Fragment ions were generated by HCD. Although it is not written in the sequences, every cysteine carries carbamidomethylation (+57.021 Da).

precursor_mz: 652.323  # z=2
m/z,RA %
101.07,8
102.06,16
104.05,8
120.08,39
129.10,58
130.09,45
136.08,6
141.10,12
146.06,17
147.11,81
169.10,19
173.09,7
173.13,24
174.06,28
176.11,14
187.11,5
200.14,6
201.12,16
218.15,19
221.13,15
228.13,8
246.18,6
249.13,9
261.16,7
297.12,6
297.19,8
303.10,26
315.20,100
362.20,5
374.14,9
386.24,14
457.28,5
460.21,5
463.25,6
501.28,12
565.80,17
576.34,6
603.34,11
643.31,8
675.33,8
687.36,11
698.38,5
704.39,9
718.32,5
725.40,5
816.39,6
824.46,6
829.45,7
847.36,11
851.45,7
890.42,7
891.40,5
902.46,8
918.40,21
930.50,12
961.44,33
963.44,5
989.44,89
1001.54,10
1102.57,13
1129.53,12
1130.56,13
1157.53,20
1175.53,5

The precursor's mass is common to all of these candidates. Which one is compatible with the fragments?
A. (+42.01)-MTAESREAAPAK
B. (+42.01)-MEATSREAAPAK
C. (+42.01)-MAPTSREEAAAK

Answer: B

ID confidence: 99%
Fragment annotation: 102.06 imm. E, 104.05 imm. M, 129.10 y1-H2O, 130.09 y1-NH3, 141.10 internal AP-CO, 146.06 a1, 147.11 y1, 169.10 internal AP, 173.09 internal AT, 174.06 b1, 200.14 y2-H2O, 201.12 y2-NH3, 218.15 y2, 297.19 y3-H2O, 303.10 b2, 315.20 y3, 374.14 b3, 386.24 y4, 457.28 y5, 501.28 y10^2, 565.80 y11^2, 643.31 prec-H2O^2, 718.32 b6, 725.40 y7-NH3, 829.45 y8, 847.36 b7, 918.40 b8, 930.50 y9, 961.44 a9, 989.44 b9, 1001.54 y10, 1129.53 a11, 1157.53 b11